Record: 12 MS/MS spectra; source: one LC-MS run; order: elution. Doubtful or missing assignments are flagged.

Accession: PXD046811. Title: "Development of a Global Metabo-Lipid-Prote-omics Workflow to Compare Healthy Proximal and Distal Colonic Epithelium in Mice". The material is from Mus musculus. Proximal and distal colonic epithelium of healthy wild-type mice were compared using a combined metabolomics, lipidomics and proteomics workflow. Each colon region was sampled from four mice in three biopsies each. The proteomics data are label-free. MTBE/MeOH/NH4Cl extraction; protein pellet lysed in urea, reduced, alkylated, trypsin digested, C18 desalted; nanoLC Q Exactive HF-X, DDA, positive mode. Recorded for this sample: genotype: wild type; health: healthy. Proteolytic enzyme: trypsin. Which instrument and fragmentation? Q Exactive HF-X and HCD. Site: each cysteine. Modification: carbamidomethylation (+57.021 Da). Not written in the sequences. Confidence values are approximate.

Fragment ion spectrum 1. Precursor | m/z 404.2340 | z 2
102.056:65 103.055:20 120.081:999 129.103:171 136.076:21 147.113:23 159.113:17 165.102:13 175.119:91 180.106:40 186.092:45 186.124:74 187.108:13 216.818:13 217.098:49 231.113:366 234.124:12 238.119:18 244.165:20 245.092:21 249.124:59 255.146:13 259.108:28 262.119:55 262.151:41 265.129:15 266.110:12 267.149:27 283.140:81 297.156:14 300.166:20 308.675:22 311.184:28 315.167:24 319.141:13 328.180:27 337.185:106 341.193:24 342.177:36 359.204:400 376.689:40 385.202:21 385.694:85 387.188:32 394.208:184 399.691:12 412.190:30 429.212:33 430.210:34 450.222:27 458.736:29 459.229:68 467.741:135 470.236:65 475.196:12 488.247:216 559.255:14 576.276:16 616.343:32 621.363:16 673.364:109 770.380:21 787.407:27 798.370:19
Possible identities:
#1 VSPTLYK, 85%
Fragment matches:
- y1-H2O+, 129.103
- immonium Y, 136.076
- y1+, 147.113
- a2+, 159.113
- b2+, 187.108
- y5++, 311.184
- y5+, 621.363
Likely interfering peptide: EFFNGKEPSR (3+), giving y1+ 175.119, y2+ 262.151, y3+ 359.204, y4+ 488.247, y5+ 616.343, y6+ 673.364, y7+ 787.407

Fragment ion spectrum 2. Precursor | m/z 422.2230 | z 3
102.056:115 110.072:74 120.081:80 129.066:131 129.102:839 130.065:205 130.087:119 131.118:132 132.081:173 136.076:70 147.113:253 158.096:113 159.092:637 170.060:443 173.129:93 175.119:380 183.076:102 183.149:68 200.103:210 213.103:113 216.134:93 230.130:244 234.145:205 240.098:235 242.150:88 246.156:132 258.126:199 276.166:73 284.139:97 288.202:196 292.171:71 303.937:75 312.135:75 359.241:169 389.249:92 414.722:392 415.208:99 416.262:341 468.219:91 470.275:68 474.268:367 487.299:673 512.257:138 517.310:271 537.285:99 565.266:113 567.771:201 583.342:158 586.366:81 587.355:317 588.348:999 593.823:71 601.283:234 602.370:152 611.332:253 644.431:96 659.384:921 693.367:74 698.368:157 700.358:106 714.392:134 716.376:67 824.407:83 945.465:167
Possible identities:
#1 LQAQMKDFQR, 90%
Fragment matches:
- immonium F, 120.081
- y1+, 175.119
- b2+, 242.150
- y7-NH3++, 468.219
- y8++, 512.257
- y4+, 565.266
- y9-NH3++, 567.771
- y5+, 693.367
- y6+, 824.407

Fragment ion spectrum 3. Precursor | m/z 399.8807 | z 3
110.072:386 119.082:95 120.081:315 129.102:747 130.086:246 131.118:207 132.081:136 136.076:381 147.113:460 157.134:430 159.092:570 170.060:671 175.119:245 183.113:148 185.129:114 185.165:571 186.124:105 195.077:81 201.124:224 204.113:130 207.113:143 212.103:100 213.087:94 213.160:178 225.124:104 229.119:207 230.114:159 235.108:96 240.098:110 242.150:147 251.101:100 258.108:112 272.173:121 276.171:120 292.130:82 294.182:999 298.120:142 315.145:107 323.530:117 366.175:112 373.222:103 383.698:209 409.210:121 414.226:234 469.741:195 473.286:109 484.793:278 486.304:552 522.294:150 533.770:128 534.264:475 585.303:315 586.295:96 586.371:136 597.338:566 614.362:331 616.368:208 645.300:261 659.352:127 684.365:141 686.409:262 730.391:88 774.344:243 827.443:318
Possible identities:
#1 IQEPAHLDFK, 99%
Fragment matches:
- immonium H, 110.072
- immonium F, 120.081
- y1-H2O+, 129.102
- y1-NH3+, 130.086
- y1+, 147.113
- b2-NH3+, 225.124
- b2+, 242.150
- y2-H2O+, 276.171
- y2+, 294.182
- int HLD, 366.175
- y3+, 409.210
- y7++, 414.226
- y8-H2O++, 469.741
- y4+, 522.294
- y9-H2O++, 533.770
- y9-NH3++, 534.264
- y5+, 659.352
- y6+, 730.391
- y7+, 827.443

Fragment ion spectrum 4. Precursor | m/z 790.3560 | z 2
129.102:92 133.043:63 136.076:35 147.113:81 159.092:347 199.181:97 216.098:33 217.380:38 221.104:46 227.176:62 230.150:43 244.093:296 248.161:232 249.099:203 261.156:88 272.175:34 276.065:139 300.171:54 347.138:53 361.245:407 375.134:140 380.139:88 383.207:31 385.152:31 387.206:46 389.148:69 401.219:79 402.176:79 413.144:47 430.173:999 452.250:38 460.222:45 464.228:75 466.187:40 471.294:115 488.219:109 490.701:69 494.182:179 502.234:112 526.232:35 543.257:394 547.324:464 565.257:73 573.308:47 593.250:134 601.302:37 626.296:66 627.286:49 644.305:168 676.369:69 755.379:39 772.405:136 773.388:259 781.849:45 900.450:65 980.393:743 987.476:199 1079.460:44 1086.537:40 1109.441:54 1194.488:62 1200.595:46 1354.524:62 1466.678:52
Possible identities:
#1 [Gln->pyro-Glu]-QHMNVSGEENPLNK, 90%
Fragment matches:
- y1-H2O+, 129.102
- y1+, 147.113
- a2+, 221.104
- b2+, 249.099
- y2+, 261.156
- b3+, 380.139
- a4+, 466.187
- y4+, 471.294
- b4+, 494.182
- a5+, 565.257
- b5+, 593.250
- prec-NH3++, 781.849
- y8+, 900.450
- y9+, 987.476
- y10+, 1086.537
- b10+, 1109.441
- y11+, 1200.595

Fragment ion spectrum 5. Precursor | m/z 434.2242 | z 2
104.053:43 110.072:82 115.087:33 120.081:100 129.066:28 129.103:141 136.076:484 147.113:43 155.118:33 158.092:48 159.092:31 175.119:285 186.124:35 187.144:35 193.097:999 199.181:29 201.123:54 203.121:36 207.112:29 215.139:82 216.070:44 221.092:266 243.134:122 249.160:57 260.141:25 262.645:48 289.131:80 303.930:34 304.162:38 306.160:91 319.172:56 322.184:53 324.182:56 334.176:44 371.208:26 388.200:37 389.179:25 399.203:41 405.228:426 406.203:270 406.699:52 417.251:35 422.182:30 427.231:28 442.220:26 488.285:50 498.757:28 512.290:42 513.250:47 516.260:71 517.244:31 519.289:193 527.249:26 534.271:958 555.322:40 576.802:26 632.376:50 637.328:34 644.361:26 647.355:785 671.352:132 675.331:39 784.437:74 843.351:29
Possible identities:
#1 GYIEVMR, 99%
Fragment matches:
- immonium M, 104.053
- immonium Y, 136.076
- y1-NH3+, 158.092
- y1+, 175.119
- a2+, 193.097
- int IE-CO, 215.139
- b2+, 221.092
- int IE, 243.134
- y2-NH3+, 289.131
- y2+, 306.160
- y5++, 324.182
- b3+, 334.176
- y3-NH3+, 388.200
- y3+, 405.228
- y4-H2O+, 516.260
- y4-NH3+, 517.244
- y4+, 534.271
- y5+, 647.355
Likely interfering peptide: SGKPGPFLLSGSR (3+), giving y3+ 319.172, y4+ 406.203, b5+ 427.231, y5+ 519.289, y6+ 632.376, b7+ 671.352, b8+ 784.437

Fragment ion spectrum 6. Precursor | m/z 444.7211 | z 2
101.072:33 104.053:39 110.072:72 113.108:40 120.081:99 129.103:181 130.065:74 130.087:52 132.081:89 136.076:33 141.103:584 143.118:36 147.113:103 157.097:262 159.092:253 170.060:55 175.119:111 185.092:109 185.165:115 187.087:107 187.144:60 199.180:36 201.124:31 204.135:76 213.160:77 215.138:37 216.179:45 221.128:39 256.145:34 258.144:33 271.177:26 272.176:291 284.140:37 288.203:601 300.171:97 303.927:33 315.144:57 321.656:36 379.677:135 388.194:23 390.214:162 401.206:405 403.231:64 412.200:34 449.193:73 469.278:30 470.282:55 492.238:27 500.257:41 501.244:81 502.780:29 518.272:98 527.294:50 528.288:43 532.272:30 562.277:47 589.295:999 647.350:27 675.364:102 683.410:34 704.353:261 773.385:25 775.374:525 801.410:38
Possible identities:
#1 SPWQWGK, 99%
Fragment matches:
- immonium Q, 101.072
- y1-H2O+, 129.103
- y1-NH3+, 130.087
- y1+, 147.113
- a2+, 157.097
- immonium W, 159.092
- b2+, 185.092
- y2+, 204.135
- y3+, 390.214
- y6++, 401.206
- int PWQ, 412.200
- y4-NH3+, 501.244
- y4+, 518.272
- y5+, 704.353
- y6+, 801.410
Likely interfering peptide: IWGEDLR (2+), giving y1+ 175.119, y2+ 288.203, b2+ 300.171, y3+ 403.231, y4+ 532.272, y5+ 589.295, y6+ 775.374

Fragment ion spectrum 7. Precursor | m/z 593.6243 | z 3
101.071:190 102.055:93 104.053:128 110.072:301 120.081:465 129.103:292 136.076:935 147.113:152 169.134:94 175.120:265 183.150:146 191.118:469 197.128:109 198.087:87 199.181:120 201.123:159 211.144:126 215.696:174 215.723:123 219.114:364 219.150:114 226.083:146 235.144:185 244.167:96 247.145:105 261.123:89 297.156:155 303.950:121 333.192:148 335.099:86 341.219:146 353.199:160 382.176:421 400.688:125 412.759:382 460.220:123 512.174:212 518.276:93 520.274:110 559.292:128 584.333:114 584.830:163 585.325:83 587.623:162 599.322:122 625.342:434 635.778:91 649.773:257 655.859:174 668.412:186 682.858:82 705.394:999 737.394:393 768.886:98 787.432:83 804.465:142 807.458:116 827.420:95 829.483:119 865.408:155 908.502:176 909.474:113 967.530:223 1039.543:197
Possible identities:
#1 QNGDDPLMTYRFPPK, 99%
Fragment matches:
- a1+, 101.071
- immonium M, 104.053
- immonium F, 120.081
- y1-H2O+, 129.103
- immonium Y, 136.076
- y1+, 147.113
- b2-NH3+, 226.083
- y2+, 244.167
- y3+, 341.219
- b5-H2O+, 512.174
- y8++, 520.274
- prec-H2O+++, 587.623
- y10++, 625.342
- y11++, 682.858
- y13++, 768.886
- y6+, 807.458
- y7+, 908.502
- y8+, 1039.543

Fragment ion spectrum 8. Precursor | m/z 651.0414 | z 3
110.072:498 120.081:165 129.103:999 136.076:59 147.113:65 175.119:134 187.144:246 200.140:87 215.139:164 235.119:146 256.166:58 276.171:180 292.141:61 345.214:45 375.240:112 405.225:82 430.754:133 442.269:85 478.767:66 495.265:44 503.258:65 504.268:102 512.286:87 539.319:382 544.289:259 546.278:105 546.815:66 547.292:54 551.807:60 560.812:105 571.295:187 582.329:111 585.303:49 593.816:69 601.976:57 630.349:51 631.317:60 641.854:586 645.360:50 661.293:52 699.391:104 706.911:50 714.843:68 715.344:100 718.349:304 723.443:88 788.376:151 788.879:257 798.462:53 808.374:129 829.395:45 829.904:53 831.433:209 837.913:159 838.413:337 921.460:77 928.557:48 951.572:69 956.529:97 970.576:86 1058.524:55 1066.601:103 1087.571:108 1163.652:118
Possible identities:
#1 KADVIPVHYYLIPPPTK, 99%
Fragment matches:
- immonium H, 110.072
- y1-H2O+, 129.103
- immonium Y, 136.076
- y1+, 147.113
- b2+, 200.140
- y3+, 345.214
- b8++, 430.754
- y4+, 442.269
- b9++, 512.286
- y5+, 539.319
- b10-NH3++, 585.303
- b10++, 593.816
- b11-NH3++, 641.854
- prec-NH3+++, 645.360
- b12++, 706.911
- b7+, 723.443
- y8+, 928.557
Likely interfering peptide: FKVFANGQHLFDFSHR (3+), giving y1+ 175.119, b2+ 276.171, b3+ 375.240, y4+ 546.278, y6+ 808.374, y7+ 921.460, y8+ 1058.524

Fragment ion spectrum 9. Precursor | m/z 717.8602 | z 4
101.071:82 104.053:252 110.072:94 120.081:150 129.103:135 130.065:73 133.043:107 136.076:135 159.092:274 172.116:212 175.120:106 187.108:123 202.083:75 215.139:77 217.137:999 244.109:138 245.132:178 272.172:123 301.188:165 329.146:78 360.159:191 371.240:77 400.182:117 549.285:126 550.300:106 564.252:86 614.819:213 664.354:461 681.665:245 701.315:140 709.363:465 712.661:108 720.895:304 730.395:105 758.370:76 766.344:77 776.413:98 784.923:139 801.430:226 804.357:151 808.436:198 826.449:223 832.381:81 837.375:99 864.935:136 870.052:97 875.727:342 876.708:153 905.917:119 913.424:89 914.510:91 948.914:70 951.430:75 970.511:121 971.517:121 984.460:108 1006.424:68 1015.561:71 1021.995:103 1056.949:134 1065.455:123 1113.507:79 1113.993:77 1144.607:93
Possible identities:
#1 ELSIHFVPGCCQLVEEEVNIPSRR, 90%
Fragment matches:
- immonium Q, 101.071
- immonium H, 110.072
- immonium F, 120.081
- immonium C(cam), 133.043
- y1+, 175.120
- a2+, 215.139
- y9++, 550.300
- y10++, 614.819
- y11++, 664.354
- y17+++, 681.665
- b6-H2O+, 709.363
- y12++, 720.895
- y13-NH3++, 776.413
- y13++, 784.923
- b7-H2O+, 808.436
- b7+, 826.449
- y14++, 864.935
- y17++, 1021.995

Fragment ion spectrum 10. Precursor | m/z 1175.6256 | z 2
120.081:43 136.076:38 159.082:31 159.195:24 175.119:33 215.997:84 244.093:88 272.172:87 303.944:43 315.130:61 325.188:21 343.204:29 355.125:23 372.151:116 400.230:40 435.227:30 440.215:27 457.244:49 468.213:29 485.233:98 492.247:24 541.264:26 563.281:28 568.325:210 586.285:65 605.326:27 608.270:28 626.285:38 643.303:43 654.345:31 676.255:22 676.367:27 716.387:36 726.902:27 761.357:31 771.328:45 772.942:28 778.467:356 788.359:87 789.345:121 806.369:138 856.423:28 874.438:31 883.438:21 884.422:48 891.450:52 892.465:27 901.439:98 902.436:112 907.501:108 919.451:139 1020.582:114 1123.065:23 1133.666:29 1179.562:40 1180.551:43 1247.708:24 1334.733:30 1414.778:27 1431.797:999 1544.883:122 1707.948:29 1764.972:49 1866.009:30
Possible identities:
#1 NEAGLTGYIPSNILEPLPAGAPR, 99%
Fragment matches:
- immonium Y, 136.076
- y1+, 175.119
- b2+, 244.093
- y2+, 272.172
- b3+, 315.130
- y3+, 343.204
- b4-NH3+, 355.125
- b4+, 372.151
- y4+, 400.230
- int LTGY, 435.227
- a5+, 457.244
- b5-NH3+, 468.213
- b5+, 485.233
- y6+, 568.325
- b6+, 586.285
- b7-NH3+, 626.285
- b7+, 643.303
- int PSNILE, 654.345
- y15++, 772.942
- y8+, 778.467
- b8-H2O+, 788.359
- b8-NH3+, 789.345
- b8+, 806.369
- b9-H2O+, 901.439
- b9-NH3+, 902.436
- y9+, 907.501
- b9+, 919.451
- y10+, 1020.582
- y11+, 1133.666
- y12+, 1247.708
- y13+, 1334.733
- y14-NH3+, 1414.778
- y14+, 1431.797
- y15+, 1544.883
- y16+, 1707.948
- y17+, 1764.972
- y18+, 1866.009

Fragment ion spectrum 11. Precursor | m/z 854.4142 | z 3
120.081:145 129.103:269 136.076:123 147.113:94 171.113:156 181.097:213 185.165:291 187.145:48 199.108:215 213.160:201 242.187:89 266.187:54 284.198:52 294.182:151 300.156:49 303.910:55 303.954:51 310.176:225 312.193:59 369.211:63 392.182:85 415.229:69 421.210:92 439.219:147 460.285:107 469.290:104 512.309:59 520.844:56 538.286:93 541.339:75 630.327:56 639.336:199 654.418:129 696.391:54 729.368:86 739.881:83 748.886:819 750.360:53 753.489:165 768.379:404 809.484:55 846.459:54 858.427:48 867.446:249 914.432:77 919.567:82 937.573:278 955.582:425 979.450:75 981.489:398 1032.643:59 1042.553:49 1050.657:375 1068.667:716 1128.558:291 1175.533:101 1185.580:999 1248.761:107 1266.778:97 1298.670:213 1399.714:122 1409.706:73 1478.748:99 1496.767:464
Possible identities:
#1 VLYDLMNMLELNQLGHM[Oxidation]DGPGGK, 30%
#2 VLYDLM[Oxidation]NMLELNQLGHMDGPGGK, 15%
#3 VLYDLMNM[Oxidation]LELNQLGHMDGPGGK, 15%
Localization is not certain.
Fragment matches (top candidate):
- y1-H2O+, 129.103
- immonium Y, 136.076
- y1+, 147.113
- a2+, 185.165
- b2+, 213.160
- y5+, 415.229
- y18++, 979.450

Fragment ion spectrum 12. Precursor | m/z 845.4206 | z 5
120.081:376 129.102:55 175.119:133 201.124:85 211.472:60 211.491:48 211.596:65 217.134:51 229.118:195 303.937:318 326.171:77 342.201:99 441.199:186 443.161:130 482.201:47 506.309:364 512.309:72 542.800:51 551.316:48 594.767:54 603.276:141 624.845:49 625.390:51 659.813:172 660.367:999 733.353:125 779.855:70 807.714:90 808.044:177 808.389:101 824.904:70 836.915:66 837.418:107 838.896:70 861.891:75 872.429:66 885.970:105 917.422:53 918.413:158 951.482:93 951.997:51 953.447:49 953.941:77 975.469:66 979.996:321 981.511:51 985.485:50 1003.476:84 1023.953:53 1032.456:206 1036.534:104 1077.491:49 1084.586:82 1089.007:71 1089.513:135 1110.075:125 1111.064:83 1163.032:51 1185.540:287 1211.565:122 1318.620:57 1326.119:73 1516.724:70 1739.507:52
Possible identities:
#1 QLHHACDTLELFPIDDVFLGMCLEVLGVKPTGHEGFK, 90%
Fragment matches:
- immonium F, 120.081
- y1-H2O+, 129.102
- int PID, 326.171
- int LEV, 342.201
- int PIDD, 441.199
- b8++, 482.201
- b10-NH3++, 594.767
- b10++, 603.276
- b11++, 659.813
- b12++, 733.353
- y8+, 872.429
- y16++, 885.970
- y17++, 951.482
- b16++, 953.447
- b16++ M+1, 953.941
- y18++, 979.996
- b25+++, 985.485
- y19++, 1036.534
- y20++, 1110.075
- b11+, 1318.620